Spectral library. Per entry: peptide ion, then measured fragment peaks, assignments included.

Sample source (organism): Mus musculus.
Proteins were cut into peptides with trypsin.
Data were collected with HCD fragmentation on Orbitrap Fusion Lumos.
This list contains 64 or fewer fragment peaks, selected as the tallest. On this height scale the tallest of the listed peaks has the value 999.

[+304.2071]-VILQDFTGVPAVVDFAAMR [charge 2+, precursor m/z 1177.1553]
120.081 29 immonium F
158.092 37 y_1-NH3
169.098 52 int PA
175.119 165 y_1
178.256 92
178.266 91
230.170 75
232.177 24
248.195 21
268.166 55 int VPA
289.133 43 y_2-NH3
290.151 44 int FAA
304.231 27
305.215 228 cleaved tag
334.140 20 int DFA
339.240 20
360.170 48 y_3-NH3
367.234 41 int VPAV
376.288 399 a_1
377.196 35 y_3
403.281 32
404.283 999 b_1
405.178 22 int DFAA
448.235 44 y_4
464.250 31
482.262 79 int PAVVD
489.373 64 a_2
517.368 556 b_2
578.276 28 y_5-NH3
595.303 758 y_5
602.457 37 a_3
630.452 245 b_3
647.480 31
693.304 33 y_6-NH3
700.365 33
710.330 55 y_6
730.512 27 a_4
758.509 110 b_4
771.406 32
809.401 57 y_7
873.539 231 b_5
908.467 33 y_8
979.504 24 y_9
992.614 30 a_6
1020.606 55 b_6
1076.557 358 y_10
1121.653 34 b_7
1232.643 104 y_12
1233.650 113 y_12 isotope
1249.752 32 a_9
1277.744 75 b_9
1333.697 77 y_13
1334.699 109 y_13 isotope
1480.759 141 y_14
1481.767 276
1595.798 57 y_15
1596.797 109 y_15 isotope
1706.832 34 y_16-NH3
1707.829 43 y_16-NH3 isotope
1723.838 28 y_16
1724.850 70
1836.937 28 y_17
1837.935 95
1951.025 89
Assignment confidence: 99%